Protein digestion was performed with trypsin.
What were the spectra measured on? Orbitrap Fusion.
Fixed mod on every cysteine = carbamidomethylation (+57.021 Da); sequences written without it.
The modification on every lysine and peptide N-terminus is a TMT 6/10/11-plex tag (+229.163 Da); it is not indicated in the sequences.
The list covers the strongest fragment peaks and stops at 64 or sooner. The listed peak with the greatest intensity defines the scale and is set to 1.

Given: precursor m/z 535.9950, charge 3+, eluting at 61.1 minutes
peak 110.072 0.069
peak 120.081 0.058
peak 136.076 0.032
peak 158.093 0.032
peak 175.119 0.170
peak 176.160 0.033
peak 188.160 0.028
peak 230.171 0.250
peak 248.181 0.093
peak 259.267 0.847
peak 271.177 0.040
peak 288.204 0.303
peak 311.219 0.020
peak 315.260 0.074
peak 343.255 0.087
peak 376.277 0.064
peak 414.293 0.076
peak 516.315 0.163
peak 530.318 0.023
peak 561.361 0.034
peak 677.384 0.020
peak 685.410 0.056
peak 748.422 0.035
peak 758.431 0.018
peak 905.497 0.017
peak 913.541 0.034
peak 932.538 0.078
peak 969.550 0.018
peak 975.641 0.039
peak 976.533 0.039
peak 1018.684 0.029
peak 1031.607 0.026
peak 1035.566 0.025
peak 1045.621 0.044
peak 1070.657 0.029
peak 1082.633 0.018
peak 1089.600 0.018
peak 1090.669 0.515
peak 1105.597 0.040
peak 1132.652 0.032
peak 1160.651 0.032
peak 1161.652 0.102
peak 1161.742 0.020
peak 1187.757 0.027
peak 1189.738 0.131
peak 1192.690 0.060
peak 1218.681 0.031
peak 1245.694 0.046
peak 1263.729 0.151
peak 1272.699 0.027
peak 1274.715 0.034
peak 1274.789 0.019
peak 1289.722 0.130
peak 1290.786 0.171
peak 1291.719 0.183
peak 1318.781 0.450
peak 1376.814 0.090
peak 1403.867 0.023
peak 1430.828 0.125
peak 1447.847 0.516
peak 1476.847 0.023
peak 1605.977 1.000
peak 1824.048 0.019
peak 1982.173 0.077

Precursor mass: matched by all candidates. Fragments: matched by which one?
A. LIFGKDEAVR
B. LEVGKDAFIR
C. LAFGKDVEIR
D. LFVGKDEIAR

LAFGKDVEIR, candidate C.

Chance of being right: 0.99
Explained peaks:
m/z 120.081: Imm-F
m/z 158.093: y1-NH3
m/z 175.119: y1
m/z 230.171: cleaved tag
m/z 271.177: y2-NH3
m/z 288.204: y2
m/z 315.260: a1
m/z 343.255: b1
m/z 414.293: b2
m/z 516.315: y4
m/z 530.318: precursor-NH3^3+
m/z 561.361: b3
m/z 677.384: internal-FGKD
m/z 975.641: b5
m/z 1045.621: y7
m/z 1090.669: b6
m/z 1161.742: a7
m/z 1189.738: b7
m/z 1192.690: y8
m/z 1263.729: y9
m/z 1290.786: a8
m/z 1318.781: b8
m/z 1605.977: precursor